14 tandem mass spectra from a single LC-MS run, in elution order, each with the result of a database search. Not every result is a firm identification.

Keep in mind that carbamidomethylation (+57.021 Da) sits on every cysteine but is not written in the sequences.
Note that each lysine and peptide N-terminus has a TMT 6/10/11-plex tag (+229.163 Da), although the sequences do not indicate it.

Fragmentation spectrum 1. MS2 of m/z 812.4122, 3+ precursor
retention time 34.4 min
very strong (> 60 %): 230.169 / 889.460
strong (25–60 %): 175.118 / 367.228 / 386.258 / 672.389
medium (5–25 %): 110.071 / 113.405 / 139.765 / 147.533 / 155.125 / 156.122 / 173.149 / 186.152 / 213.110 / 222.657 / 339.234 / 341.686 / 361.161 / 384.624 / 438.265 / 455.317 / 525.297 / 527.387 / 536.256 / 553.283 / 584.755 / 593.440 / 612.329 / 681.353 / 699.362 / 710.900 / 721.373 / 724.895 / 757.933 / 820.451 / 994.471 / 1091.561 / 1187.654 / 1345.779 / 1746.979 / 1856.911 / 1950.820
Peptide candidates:
1. HASSSPES[Phospho]PKPAPAPGSHR: near certain, 98%
Elemental formula: C96[13C]8H166N29[15N]2O34P
Theoretical neutral mass: 2434.2160 Da
Intensity explained: 65%
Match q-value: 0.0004
Protein: Serine/arginine repetitive matrix protein 2 (SRRM2, Q9UQ35)
Position in protein: 433-451
Protein's organism: Homo sapiens
Neutral mass: 2434.215 Da
Stretches of unproven order: P6-S8, P9-K10, P11-A12, P13-A14, P15-H18
Peak assignments: y(1) +R = 175.12 | y(5) = 553.28 | y(7) +PA = 721.37 | y(9) +PA = 889.46 | y(11)²⁺ +PK = 672.39 | b(1) +H = 367.23 | b(2) +A = 438.27 | b(3) +S = 525.30 | b(4) +S = 612.33 | b(5) +S = 699.36 | y(5)-NH3 = 536.26 | b(5)-H2O = 681.35 | b(8)-H3PO4 = 994.47 | b(10)-H3PO4²⁺ = 724.90 | a(1) = 339.23 | int. PK = 455.32 | immonium H = 110.07 | intact tag = 230.17

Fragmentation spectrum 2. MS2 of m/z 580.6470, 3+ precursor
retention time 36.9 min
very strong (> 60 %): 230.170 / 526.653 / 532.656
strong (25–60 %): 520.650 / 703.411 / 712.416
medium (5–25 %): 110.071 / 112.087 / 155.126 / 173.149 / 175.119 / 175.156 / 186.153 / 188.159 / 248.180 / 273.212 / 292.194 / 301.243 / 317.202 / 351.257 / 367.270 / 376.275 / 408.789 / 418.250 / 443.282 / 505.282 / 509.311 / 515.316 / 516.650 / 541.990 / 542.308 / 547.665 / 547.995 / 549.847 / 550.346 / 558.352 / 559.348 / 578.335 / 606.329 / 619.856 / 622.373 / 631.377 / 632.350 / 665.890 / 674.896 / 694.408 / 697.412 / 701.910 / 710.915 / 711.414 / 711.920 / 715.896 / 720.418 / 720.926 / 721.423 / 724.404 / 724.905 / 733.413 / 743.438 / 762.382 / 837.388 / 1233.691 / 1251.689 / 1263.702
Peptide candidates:
1. STSTS[Phospho]SM[Oxidation]KK: toss-up, 50%
2. STSTSS[Phospho]M[Oxidation]KK: toss-up, 40%
Too few site-determining ions to place the modification firmly.
Protein: Microtubule-associated protein 4 (MAP4, P27816)
Position in protein: 863-871
Protein's organism: Homo sapiens
Neutral mass: 1738.919 Da
Peak assignments for the leading candidate: y(1) +K = 376.28 | y(2)²⁺ +K = 367.27 | b(1) +S = 317.20 | b(2) +T = 418.25 | b(3) +S = 505.28 | b(4) +T = 606.33 | b(6)-H3PO4 = 762.38 | a(4) = 578.34 | intact tag = 230.17

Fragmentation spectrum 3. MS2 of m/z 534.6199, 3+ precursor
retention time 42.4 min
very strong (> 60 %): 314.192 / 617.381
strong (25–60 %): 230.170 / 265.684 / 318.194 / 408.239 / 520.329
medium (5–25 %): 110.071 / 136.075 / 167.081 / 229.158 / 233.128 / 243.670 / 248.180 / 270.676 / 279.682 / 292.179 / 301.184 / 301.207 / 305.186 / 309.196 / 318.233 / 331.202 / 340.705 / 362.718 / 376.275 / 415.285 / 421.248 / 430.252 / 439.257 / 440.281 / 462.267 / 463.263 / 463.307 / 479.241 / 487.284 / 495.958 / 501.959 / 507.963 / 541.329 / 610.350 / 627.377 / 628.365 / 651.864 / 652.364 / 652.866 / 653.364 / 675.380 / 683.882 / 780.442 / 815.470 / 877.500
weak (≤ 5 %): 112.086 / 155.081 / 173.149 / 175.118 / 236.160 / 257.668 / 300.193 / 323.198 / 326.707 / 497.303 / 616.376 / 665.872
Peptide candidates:
1. ARTS[Phospho]PYPGSK: very likely, 95%
Elemental formula: C62[13C]8H115N16[15N]2O22P
Theoretical neutral mass: 1600.8380 Da
Intensity explained: 51%
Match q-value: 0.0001
Protein: ADP-ribose pyrophosphatase, mitochondrial (NUDT9, Q9BW91)
Position in protein: 65-74
Protein's organism: Homo sapiens
Neutral mass: 1600.838 Da
Stretches of unproven order: none
Peak assignments: y(1) +K = 376.28 | y(2) +S = 463.31 | y(3) +G = 520.33 | y(4) +P = 617.38 | y(4)²⁺ = 309.20 | y(5) +Y = 780.44 | y(6) +P = 877.50 | b(1) +A = 301.21 | b(2)²⁺ +R = 229.16 | b(3)²⁺ +T = 279.68 | b(2)-NH3 = 440.28 | b(3)-NH3 = 541.33 | b(3)-H2O²⁺ = 270.68 | b(4)-H3PO4 = 627.38 | b(4)-H3PO4²⁺ = 314.19 | b(5)-H3PO4²⁺ = 362.72 | parent-H3PO4³⁺ = 501.96 | int. PG = 155.08 | immonium R-NH3 = 112.09 | immonium Y = 136.08 | intact tag = 230.17

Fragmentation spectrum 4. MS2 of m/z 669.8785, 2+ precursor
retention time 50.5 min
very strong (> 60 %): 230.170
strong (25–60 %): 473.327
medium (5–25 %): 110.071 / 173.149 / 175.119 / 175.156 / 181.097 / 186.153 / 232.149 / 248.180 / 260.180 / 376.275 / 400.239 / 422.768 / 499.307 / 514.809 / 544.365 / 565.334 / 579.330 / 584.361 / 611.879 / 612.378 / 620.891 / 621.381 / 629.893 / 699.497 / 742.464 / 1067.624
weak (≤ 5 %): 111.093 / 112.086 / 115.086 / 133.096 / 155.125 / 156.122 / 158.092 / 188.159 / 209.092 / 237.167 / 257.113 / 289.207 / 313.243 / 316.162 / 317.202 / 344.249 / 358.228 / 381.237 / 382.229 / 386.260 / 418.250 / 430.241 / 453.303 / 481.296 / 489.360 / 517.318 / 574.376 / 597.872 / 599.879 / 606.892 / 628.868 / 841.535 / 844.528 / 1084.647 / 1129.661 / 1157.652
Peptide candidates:
1. ST[Phospho]VPTPAK: toss-up, 55%
2. STVPT[Phospho]PAK: toss-up, 40%
Too few site-determining ions to place the modification firmly.
Protein: Neuroepithelial cell-transforming gene 1 protein (NET1, Q7Z628)
Position in protein: 142-149
Protein's organism: Homo sapiens
Neutral mass: 1337.742 Da
Peak assignments for the leading candidate: y(1) +K = 376.28 | y(3) +PA = 544.37 | y(5) +PT = 742.46 | y(6) +V = 841.54 | b(1) +S = 317.20 | b(2)-H3PO4 = 400.24 | b(3)-H3PO4 = 499.31 | a(1) = 289.21 | parent-H3PO4²⁺ = 620.89 | intact tag = 230.17

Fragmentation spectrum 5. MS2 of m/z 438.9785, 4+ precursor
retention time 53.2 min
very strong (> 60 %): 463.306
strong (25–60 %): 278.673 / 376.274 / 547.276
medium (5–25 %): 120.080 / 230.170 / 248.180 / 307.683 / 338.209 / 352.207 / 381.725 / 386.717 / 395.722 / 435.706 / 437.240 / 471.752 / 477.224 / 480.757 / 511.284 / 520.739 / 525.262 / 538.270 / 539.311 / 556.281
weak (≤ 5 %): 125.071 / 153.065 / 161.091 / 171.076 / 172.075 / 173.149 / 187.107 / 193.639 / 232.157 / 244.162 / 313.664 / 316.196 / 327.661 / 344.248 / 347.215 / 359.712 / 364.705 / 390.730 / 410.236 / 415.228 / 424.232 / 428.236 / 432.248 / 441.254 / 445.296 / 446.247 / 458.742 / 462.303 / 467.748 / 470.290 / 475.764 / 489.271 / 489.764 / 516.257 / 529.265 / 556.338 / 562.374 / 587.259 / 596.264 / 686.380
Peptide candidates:
1. RTS[Phospho]FSTSDVSK: very likely, 95%
Elemental formula: C66[13C]8H124N17[15N]2O27P
Theoretical neutral mass: 1751.8861 Da
Intensity explained: 60%
Protein: Unconventional myosin-IXb (MYO9B, Q13459)
Position in protein: 1352-1362
Protein's organism: Homo sapiens
Neutral mass: 1751.885 Da
Stretches of unproven order: F4-D8
Peak assignments: y(1) +K = 376.27 | y(2) +S = 463.31 | y(2)²⁺ = 232.16 | y(3) +V = 562.37 | b(1)²⁺ +R = 193.64 | b(2)²⁺ +T = 244.16 | b(3)²⁺ +S[Phospho] = 327.66 | b(8)²⁺ = 596.26 | y(2)-H2O = 445.30 | b(2)-NH3 = 470.29 | b(3)-H3PO4 = 556.34 | b(3)-H3PO4²⁺ = 278.67 | b(4)-H3PO4²⁺ = 352.21 | b(5)-H3PO4²⁺ = 395.72 | b(5)-H2O²⁺ = 435.71 | b(6)-H3PO4²⁺ = 446.25 | b(7)-H3PO4²⁺ = 489.76 | b(8)-H3PO4²⁺ = 547.28 | b(8)-H2O²⁺ = 587.26 | int. VS = 187.11 | immonium F = 120.08 | intact tag = 230.17

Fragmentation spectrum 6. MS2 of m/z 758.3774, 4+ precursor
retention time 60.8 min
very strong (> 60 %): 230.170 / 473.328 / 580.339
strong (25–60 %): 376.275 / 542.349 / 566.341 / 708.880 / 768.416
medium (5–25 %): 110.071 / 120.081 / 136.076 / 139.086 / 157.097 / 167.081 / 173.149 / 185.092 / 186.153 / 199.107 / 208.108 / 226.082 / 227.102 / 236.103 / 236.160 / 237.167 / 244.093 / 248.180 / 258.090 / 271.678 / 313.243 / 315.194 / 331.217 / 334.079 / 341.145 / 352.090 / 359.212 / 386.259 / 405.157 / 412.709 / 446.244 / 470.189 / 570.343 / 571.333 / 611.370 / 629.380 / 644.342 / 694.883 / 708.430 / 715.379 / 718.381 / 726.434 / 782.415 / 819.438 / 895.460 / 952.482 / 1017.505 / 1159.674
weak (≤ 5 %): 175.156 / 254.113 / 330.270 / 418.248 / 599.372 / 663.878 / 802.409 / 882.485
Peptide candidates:
1. ESPTASKPCFPENESSPSS[Phospho]PK: near certain, 99%
Elemental formula: C119[13C]12H208N28[15N]3O46PS
Theoretical neutral mass: 3029.4662 Da
Intensity explained: 74%
Protein: Rho GTPase-activating protein 12 (ARHGAP12, Q8IWW6)
Position in protein: 433-453
Protein's organism: Homo sapiens
Neutral mass: 3029.480 Da
Stretches of unproven order: P3-T4, P8-C9, P11-E12, E14-S16, P17-S19
Peak assignments: y(1) +K = 376.28 | y(2) +P = 473.33 | y(2)²⁺ = 237.17 | y(5)²⁺ +PSS[Phospho] = 412.71 | b(1) +E = 359.21 | b(2) +S = 446.24 | b(4) +PT = 644.34 | b(5) +A = 715.38 | b(6) +S = 802.41 | b(7) +K = 1159.67 | b(7)²⁺ = 580.34 | b(9)²⁺ +PC = 708.88 | b(10)²⁺ +F = 782.42 | b(12)²⁺ +PE = 895.46 | b(13)²⁺ +N = 952.48 | y(3)-H3PO4 = 542.35 | y(3)-H3PO4²⁺ = 271.68 | y(4)-H3PO4 = 629.38 | y(4)-H3PO4²⁺ = 315.19 | y(5)-H3PO4 = 726.43 | b(7)-H2O²⁺ = 571.33 | a(1) = 331.22 | a(2) = 418.25 | int. SP-CO = 157.10 | int. SP-H2O = 167.08 | int. SP = 185.09 | int. PT = 199.11 | int. EN-H2O = 226.08 | int. PE = 227.10 | int. EN = 244.09 | int. PC = 258.09 | int. PSS[Phospho]-H2O = 334.08 | int. PEN = 341.15 | int. PSS[Phospho] = 352.09 | int. PCF = 405.16 | int. PENE = 470.19 | immonium F = 120.08 | intact tag = 230.17

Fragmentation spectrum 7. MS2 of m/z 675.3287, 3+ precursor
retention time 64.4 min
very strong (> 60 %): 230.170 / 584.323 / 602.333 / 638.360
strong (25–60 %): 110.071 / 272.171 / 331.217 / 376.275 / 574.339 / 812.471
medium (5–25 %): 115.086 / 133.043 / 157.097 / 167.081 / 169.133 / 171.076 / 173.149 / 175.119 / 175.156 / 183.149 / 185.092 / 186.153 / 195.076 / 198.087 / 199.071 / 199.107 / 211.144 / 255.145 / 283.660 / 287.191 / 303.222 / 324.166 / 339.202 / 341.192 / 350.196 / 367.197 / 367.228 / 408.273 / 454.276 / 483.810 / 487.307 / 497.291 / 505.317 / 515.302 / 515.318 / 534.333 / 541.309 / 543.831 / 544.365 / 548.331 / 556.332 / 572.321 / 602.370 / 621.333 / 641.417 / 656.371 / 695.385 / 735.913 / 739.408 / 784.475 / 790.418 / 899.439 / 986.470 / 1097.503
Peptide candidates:
1. TPSSPLQSCTPSLS[Phospho]PR: near certain, 99%
Elemental formula: C79[13C]4H140N22[15N]O31PS
Theoretical neutral mass: 2022.9648 Da
Intensity explained: 69%
Protein: Adrenocortical dysplasia protein homolog (ACD, Q96AP0)
Position in protein: 336-351
Protein's organism: Homo sapiens
Neutral mass: 2022.964 Da
Stretches of unproven order: P2-S3, P5-L6, Q7-S14
Peak assignments: y(1) +R = 175.12 | y(2) +P = 272.17 | b(1) +T = 331.22 | b(3) +PS = 515.30 | b(4) +S = 602.33 | b(6) +PL = 812.47 | y(2)-NH3 = 255.15 | y(3)-H3PO4 = 341.19 | y(4)-H3PO4 = 454.28 | y(5)-H3PO4 = 541.31 | y(6)-H3PO4 = 638.36 | y(7)-H3PO4 = 739.41 | y(8)-H3PO4 = 899.44 | y(9)-H3PO4 = 986.47 | b(3)-H2O = 497.29 | b(4)-H2O = 584.32 | a(1) = 303.22 | a(3) = 487.31 | a(4) = 574.34 | a(6) = 784.48 | int. PS-CO = 157.10 | int. PS-H2O = 167.08 | int. PL-CO = 183.15 | int. PS = 185.09 | int. TP = 199.11 | int. PL = 211.14 | int. PLQ = 339.20 | immonium C(cam) = 133.04 | intact tag = 230.17

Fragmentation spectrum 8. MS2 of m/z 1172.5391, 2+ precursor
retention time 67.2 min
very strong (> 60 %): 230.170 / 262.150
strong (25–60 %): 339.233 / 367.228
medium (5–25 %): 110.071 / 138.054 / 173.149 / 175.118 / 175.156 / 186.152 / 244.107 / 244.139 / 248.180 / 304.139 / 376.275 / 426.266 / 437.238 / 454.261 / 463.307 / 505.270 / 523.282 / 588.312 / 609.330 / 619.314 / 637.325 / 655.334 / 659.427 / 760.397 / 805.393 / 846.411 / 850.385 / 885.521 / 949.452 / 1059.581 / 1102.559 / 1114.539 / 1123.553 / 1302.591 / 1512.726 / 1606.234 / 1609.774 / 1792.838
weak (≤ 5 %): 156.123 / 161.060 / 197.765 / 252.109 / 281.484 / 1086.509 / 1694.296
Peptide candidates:
1. HSS[Phospho]NPPLESHVGWVMDSR: near certain, 98%
Elemental formula: C95[13C]4H152N28[15N]O33PS
Theoretical neutral mass: 2343.0670 Da
Intensity explained: 66%
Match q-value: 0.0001
Protein: La-related protein 1 (LARP1, Q6PKG0)
Position in protein: 822-839
Protein's organism: Homo sapiens
Neutral mass: 2343.064 Da
Stretches of unproven order: S3-N4, P6-L7, E8-S9, G12-D16
Peak assignments: y(1) +R = 175.12 | y(2) +S = 262.15 | y(7) = 850.39 | y(8) +V = 949.45 | y(9) +H = 1086.51 | y(11) +ES = 1302.59 | y(13) +PL = 1512.73 | y(14) +P = 1609.77 | y(14)²⁺ = 805.39 | b(1) +H = 367.23 | b(2) +S = 454.26 | y(2)-H2O = 244.14 | y(16)-H3PO4 = 1792.84 | b(3)-H3PO4 = 523.28 | b(4)-H3PO4 = 637.33 | a(1) = 339.23 | a(2) = 426.27 | parent-H3PO4²⁺ = 1123.55 | int. GW = 244.11 | int. PPLE = 437.24 | immonium H = 110.07 | intact tag = 230.17

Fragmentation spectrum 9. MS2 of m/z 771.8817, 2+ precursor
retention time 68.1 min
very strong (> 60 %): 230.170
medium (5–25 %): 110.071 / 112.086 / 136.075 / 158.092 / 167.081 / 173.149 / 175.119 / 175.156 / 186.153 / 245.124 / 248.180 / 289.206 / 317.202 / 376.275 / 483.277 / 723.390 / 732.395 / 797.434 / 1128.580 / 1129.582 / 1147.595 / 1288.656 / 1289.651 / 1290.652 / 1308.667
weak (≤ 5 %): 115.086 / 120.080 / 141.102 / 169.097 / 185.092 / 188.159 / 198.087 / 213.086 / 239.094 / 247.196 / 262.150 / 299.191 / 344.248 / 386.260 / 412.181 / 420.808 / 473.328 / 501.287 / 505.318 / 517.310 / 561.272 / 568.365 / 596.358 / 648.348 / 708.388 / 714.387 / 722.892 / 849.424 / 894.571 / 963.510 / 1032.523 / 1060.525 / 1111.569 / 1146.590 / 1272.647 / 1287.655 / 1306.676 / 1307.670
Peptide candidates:
1. S[Phospho]PSISNMAALSR: toss-up, 60%
2. SPS[Phospho]ISNMAALSR: long shot, 30%
3. SPSIS[Phospho]NMAALSR: long shot, 5%
Too few site-determining ions to place the modification firmly.
Protein: Anaphase-promoting complex subunit 1 (ANAPC1, Q9H1A4)
Position in protein: 341-352
Protein's organism: Homo sapiens
Neutral mass: 1541.749 Da
Peak assignments for the leading candidate: y(1) +R = 175.12 | y(2) +S = 262.15 | y(5) +AAL = 517.31 | y(6) +M = 648.35 | y(8) +SN = 849.42 | y(11) +PSI = 1146.59 | y(1)-NH3 = 158.09 | y(2)-NH3 = 245.12 | y(11)-H2O = 1128.58 | b(3)-H3PO4 = 483.28 | b(4)-H3PO4 = 596.36 | b(6)-H3PO4 = 797.43 | parent-H3PO4²⁺ = 722.89 | immonium R-NH3 = 112.09 | intact tag = 230.17

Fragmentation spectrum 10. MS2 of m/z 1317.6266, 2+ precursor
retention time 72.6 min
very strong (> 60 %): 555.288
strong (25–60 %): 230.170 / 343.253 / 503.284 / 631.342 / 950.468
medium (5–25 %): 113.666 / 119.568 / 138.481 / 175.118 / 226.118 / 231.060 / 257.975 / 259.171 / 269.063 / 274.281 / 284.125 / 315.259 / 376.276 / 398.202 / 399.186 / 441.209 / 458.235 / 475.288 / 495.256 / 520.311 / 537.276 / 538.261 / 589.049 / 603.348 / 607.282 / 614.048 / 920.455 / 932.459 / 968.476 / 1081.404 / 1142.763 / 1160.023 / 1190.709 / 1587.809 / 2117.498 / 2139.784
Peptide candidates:
1. LCQPQS[Phospho]TGSLLGDPAASSPPGER: long shot, 30%
2. LCQPQSTGSLLGDPAASS[Phospho]PPGER: long shot, 20%
3. LCQPQST[Phospho]GSLLGDPAASSPPGER: long shot, 20%
4. LCQPQSTGS[Phospho]LLGDPAASSPPGER: long shot, 15%
Too few site-determining ions to place the modification firmly.
Protein: RNA polymerase II elongation factor ELL (ELL, P55199)
Position in protein: 292-314
Protein's organism: Homo sapiens
Neutral mass: 2633.239 Da
Peak assignments for the leading candidate: y(1) +R = 175.12 | y(4) +PGE = 458.24 | y(5) +P = 555.29 | y(10) = 968.48 | b(1) +L = 343.25 | b(2) +C = 503.28 | b(3) +Q = 631.34 | y(4)-NH3 = 441.21 | y(5)-H2O = 537.28 | y(5)-NH3 = 538.26 | y(10)-H2O = 950.47 | a(1) = 315.26 | a(2) = 475.29 | a(3) = 603.35 | int. QP = 226.12 | int. DPA = 284.13 | intact tag = 230.17

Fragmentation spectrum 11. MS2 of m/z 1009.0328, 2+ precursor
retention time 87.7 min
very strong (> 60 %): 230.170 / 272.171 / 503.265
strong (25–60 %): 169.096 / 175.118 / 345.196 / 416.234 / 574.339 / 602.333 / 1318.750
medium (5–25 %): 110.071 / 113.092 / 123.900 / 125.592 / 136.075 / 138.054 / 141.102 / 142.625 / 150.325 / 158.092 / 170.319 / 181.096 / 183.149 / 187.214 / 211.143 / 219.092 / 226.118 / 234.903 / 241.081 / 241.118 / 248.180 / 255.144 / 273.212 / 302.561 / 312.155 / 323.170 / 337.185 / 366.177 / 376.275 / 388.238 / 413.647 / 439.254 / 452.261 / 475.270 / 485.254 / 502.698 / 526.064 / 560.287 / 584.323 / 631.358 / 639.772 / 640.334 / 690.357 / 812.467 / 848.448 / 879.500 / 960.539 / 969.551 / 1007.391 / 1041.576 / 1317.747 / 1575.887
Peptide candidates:
1. DASVPLIDVTNLPT[Phospho]PR: near certain, 98%
Elemental formula: C83[13C]4H147N21[15N]O30P
Theoretical neutral mass: 2016.0496 Da
Intensity explained: 60%
Protein: Exocyst complex component 4 (EXOC4, Q96A65)
Position in protein: 224-239
Protein's organism: Homo sapiens
Neutral mass: 2016.051 Da
Stretches of unproven order: P5-L6, I7-T14
Peak assignments: y(1) +R = 175.12 | y(2) +P = 272.17 | b(1) +D = 345.20 | b(2) +A = 416.23 | b(3) +S = 503.27 | b(4) +V = 602.33 | b(6) +PL = 812.47 | y(1)-NH3 = 158.09 | y(2)-NH3 = 255.14 | y(4)-H3PO4 = 452.26 | y(8)-H3PO4 = 879.50 | y(12)-H3PO4 = 1317.75 | b(3)-H2O = 485.25 | b(4)-H2O = 584.32 | a(2) = 388.24 | a(3) = 475.27 | a(4) = 574.34 | int. PL-CO = 183.15 | int. PL = 211.14 | int. PLID = 439.25 | intact tag = 230.17 | y(12)-H3PO4 13C = 1318.75

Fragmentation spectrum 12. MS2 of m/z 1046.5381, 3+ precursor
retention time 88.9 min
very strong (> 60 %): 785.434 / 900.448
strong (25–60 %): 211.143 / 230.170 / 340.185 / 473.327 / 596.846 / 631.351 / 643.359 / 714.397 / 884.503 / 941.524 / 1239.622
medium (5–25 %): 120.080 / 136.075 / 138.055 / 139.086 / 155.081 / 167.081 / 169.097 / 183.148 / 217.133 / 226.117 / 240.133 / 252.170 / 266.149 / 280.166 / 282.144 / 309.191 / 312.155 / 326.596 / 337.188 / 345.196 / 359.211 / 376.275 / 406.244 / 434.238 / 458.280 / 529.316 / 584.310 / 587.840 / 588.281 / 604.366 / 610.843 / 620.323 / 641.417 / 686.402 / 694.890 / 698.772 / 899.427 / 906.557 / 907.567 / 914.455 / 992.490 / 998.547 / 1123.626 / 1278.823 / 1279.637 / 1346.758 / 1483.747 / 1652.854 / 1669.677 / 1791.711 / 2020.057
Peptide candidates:
1. EVAGGAAVGLS[Phospho]PPAPAPFPLEPGDAATAAAR: very likely, 90%
Elemental formula: C134[13C]4H219N35[15N]O45P
Theoretical neutral mass: 3136.5797 Da
Intensity explained: 58%
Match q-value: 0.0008
Protein: Homeobox protein SIX4 (SIX4, Q9UIU6)
Position in protein: 34-64
Protein's organism: Homo sapiens
Neutral mass: 3136.592 Da
Stretches of unproven order: L10-A16, P17-F18, P19-E21, P22-D24, A25-R31
Peak assignments: y(7) = 631.35 | y(10) +PGD = 900.45 | y(13) +PLE = 1239.62 | y(13)²⁺ = 620.32 | y(15) +PF = 1483.75 | b(1) +E = 359.21 | b(2) +V = 458.28 | b(3) +A = 529.32 | b(5) +GG = 643.36 | b(6) +A = 714.40 | b(7) +A = 785.43 | b(8) +V = 884.50 | b(9) +G = 941.52 | b(11)-H3PO4 = 1123.63 | a(6) = 686.40 | int. PG = 155.08 | int. PA = 169.10 | int. PL-CO = 183.15 | int. PL = 211.14 | int. APA = 240.13 | int. PPA = 266.15 | int. PAPA = 337.19 | int. PLE = 340.19 | int. PPAPA = 434.24 | int. PFPLE = 584.31 | immonium F = 120.08 | intact tag = 230.17

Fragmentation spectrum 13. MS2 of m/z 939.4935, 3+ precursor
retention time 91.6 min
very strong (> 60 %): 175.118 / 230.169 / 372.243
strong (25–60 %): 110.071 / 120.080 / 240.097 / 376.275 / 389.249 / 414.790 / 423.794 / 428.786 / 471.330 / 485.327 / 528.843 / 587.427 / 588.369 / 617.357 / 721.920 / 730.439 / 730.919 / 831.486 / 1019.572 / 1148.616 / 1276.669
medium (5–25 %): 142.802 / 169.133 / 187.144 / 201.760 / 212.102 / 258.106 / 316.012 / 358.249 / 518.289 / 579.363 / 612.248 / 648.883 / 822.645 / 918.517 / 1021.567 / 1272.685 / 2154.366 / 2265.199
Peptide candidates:
1. KSS[Phospho]LLSEEQQETSTLVETIR: likely, 75%
2. KS[Phospho]SLLSEEQQETSTLVETIR: long shot, 20%
Too few site-determining ions to place the modification firmly.
Protein: DENN domain-containing protein 4C (DENND4C, Q5VZ89)
Position in protein: 1797-1816
Protein's organism: Homo sapiens
Neutral mass: 2815.459 Da
Peak assignments for the leading candidate: y(1) +R = 175.12 | y(3) +TI = 389.25 | y(4) +E = 518.29 | y(5) +V = 617.36 | y(6) +L = 730.44 | y(7) +T = 831.49 | y(8) +S = 918.52 | y(9) +T = 1019.57 | y(10) +E = 1148.62 | y(11) +Q = 1276.67 | b(1) +K = 587.43 | b(3)-H3PO4²⁺ = 372.24 | b(4)-H3PO4²⁺ = 428.79 | b(5)-H3PO4²⁺ = 485.33 | b(6)-H3PO4²⁺ = 528.84 | b(9)-H3PO4²⁺ = 721.92 | b(19)-H3PO4²⁺ = 1272.69 | int. EQ-H2O = 240.10 | int. EQ = 258.11 | intact tag = 230.17

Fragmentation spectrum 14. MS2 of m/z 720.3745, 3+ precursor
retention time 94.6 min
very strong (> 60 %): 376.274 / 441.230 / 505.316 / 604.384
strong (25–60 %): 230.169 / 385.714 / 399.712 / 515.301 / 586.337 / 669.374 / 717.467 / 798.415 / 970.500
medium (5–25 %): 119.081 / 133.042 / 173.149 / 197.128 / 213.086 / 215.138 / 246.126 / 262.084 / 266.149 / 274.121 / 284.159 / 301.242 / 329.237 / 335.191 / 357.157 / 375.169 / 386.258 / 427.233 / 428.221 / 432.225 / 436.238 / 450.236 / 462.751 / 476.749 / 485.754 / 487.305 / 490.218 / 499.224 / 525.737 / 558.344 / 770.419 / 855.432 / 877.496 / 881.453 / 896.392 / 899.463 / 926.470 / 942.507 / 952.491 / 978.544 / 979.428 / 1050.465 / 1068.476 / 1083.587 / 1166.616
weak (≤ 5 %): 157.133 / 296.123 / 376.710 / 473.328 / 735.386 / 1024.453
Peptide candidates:
1. VGEAT[Phospho]ETALTCLVEK: near certain, 99%
Elemental formula: C84[13C]8H158N19[15N]2O33PS
Theoretical neutral mass: 2158.0998 Da
Intensity explained: 64%
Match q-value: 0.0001
Neutral mass: 2158.102 Da
Stretches of unproven order: T5-E6, T7-A8
Peak assignments: y(1) +K = 376.27 | y(2) +E = 505.32 | y(3) +V = 604.38 | y(4) +L = 717.47 | y(5) +C = 877.50 | y(6) +T = 978.54 | b(1) +V = 329.24 | b(2) +G = 386.26 | b(3) +E = 515.30 | b(4) +A = 586.34 | b(6) +T[Phospho]E = 896.39 | b(8) +TA = 1068.48 | b(5)-H3PO4 = 669.37 | b(6)-H3PO4 = 798.42 | b(7)-H3PO4 = 899.46 | b(7)-H2O = 979.43 | b(8)-H3PO4 = 970.50 | b(8)-H2O = 1050.47 | b(9)-H3PO4 = 1083.59 | a(1) = 301.24 | a(3) = 487.31 | a(4) = 558.34 | int. LT-H2O = 197.13 | int. LT = 215.14 | int. CL-CO = 246.13 | int. TC = 262.08 | int. CL = 274.12 | int. LTC-H2O = 357.16 | int. LTC = 375.17 | immonium C(cam) = 133.04 | intact tag = 230.17

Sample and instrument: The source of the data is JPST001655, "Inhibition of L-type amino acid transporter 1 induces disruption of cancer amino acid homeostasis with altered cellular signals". Sample: Homo sapiens. Tryptic phosphopeptides enriched by Fe(III)-IMAC, TMT 10-plex labeled, mixed, high pH C18 fractionated; nano LC-MS/MS on Q Exactive, MS2-based TMT quantitation. Recorded for this sample: material: biliary tract cancer cells; strain: KKU-100; time: 15 min; extract: Fe(III)-IMAC phosphopeptide enrichment. The digest was prepared with trypsin. Spectra from Q Exactive.